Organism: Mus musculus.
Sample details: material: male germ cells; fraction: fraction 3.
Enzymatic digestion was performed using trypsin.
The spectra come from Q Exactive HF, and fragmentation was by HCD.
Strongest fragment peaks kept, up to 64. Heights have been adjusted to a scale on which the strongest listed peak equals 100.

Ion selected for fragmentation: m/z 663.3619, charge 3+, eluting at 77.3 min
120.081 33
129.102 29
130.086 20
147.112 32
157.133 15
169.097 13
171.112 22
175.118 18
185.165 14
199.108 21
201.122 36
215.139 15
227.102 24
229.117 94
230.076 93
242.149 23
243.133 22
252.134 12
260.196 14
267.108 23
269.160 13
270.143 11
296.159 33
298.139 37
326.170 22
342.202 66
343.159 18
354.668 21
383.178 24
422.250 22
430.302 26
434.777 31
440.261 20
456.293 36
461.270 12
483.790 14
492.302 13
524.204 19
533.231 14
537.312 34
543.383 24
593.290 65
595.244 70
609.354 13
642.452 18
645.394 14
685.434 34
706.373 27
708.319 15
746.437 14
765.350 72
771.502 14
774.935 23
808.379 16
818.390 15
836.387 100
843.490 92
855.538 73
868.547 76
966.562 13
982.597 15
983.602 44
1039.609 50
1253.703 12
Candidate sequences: {"HEAGEALGAIGNPEVLGLLK": "very high"}
PTMs: none
Error: -5.0 ppm
Matched intensity: 37%
Backbone bonds with an ion: 15 of 19
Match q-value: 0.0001
Species: Mus musculus
Order not fixed by the main ion series: H1-E2, A3-E5, G17-L18
Marked peaks: b9+ at 836.387, y8+ at 868.547, b8+ at 765.350, b6+ at 595.244, y10+ at 1039.609, y1+ at 147.112, y8++ at 434.777, y1-H2O+ at 129.102, y4+ at 430.302, y5+ at 543.383, b8++ at 383.178, internal-ALG at 242.149, b2+ at 267.108, internal-PEV at 326.170, b7++ at 354.668, y1-NH3+ at 130.086, b5+ at 524.204, y6+ at 642.452, y9+ at 982.597, y2+ at 260.196, y7+ at 771.502, internal-PEVLGL at 609.354
Probably mixed in: VELVPPTPAEIPTAIQSVK (3+), giving b2+ at 229.117, b3+ at 342.202, y4+ at 461.270, y6+ at 645.394, y7+ at 746.437, y8+ at 843.490, y12+ at 1253.703